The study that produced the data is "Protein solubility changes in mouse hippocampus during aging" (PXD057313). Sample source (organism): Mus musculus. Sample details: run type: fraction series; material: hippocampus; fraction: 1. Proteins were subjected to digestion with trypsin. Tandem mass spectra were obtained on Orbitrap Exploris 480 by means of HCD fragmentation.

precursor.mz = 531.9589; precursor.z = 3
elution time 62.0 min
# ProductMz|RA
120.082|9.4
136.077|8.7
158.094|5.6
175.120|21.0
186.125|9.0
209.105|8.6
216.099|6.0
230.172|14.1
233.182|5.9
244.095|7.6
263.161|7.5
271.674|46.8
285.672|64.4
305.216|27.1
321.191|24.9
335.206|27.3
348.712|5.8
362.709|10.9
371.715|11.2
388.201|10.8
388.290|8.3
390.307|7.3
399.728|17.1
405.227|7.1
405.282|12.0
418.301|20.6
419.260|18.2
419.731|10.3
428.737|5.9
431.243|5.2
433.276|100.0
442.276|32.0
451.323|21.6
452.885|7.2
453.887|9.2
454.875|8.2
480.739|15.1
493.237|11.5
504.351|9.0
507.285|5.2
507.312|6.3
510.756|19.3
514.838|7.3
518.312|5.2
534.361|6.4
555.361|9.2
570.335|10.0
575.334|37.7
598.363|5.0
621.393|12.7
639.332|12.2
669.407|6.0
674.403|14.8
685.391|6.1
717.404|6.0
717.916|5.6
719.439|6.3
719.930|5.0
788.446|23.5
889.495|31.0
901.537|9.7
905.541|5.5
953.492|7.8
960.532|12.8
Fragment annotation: y1 +R = 175.120, y5 = 639.332, y8 +TNV = 953.492, b1 +[+304.2071]-Q = 433.276, b2 +H = 570.335, b2 2+ = 285.672, b3 2+ +A = 321.191, b4 2+ +T = 371.715, b5 2+ +N = 428.737, y1-NH3 = 158.094, y3-CH4SO = 405.227, y4-CH4SO = 518.312, y5-CH4SO = 575.334, y6-CH4SO = 674.403, y7-CH4SO = 788.446, y8-CH4SO = 889.495, y9-CH4SO = 960.532, b4-H2O 2+ = 362.709, b5-H2O 2+ = 419.731, a1 = 405.282, imm. F = 120.082, cleaved tag = 305.216
Assignment: [+304.2071]-QHATNVGIM[+15.9949]FR
Estimated probability: 99%
Lower-ranked matches: none
Modifications: a TMTpro tag on the N-terminus and oxidation on M9
Formula: C63[13C]7H113N19[15N]2O19S
Matched intensity: 50%
Backbone bonds with an ion: 7 of 10
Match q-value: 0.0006
Protein match: Fumarylacetoacetase (Fah, P35505)
Taxon: Mus musculus
Measured neutral mass: 1592.855 Da
Stretches of unproven order: G7-F10